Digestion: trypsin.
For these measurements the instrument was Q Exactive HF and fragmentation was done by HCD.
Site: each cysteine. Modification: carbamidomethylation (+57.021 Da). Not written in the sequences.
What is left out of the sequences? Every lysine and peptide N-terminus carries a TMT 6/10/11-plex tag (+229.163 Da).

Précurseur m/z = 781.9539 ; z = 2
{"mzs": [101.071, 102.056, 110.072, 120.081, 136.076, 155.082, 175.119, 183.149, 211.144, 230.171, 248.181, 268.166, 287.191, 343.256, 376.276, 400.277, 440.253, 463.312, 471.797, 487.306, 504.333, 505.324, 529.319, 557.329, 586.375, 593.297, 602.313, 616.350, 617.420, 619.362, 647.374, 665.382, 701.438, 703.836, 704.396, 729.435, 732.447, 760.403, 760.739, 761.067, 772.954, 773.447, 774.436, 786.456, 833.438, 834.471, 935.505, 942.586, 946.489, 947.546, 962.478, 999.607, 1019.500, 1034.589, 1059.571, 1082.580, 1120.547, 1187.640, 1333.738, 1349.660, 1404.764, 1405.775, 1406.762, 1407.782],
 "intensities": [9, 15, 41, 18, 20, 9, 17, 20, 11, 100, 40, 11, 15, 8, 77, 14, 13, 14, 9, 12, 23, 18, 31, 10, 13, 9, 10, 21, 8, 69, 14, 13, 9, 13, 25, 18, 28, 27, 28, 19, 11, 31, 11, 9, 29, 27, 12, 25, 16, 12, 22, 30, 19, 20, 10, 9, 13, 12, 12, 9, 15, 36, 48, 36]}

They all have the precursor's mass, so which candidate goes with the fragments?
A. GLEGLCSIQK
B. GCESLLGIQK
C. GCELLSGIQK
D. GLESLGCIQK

The answer is D.

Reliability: secure
Peak annotations: 376.276: y1+; 504.333: y2+; 617.420: y3+; 834.471: y5+; 1034.589: y7+; 287.191: b1+; 400.277: b2+; 529.319: b3+; 616.350: b4+; 729.435: b5+; 786.456: b6+; 946.489: b7+; 1059.571: b8+; 1187.640: b9+; 487.306: y2-NH3+; 701.438: a5+; 772.954: prec-H2O++; 773.447: prec-NH3++; 101.071: imm. Q; 102.056: imm. E; 230.171: whole tag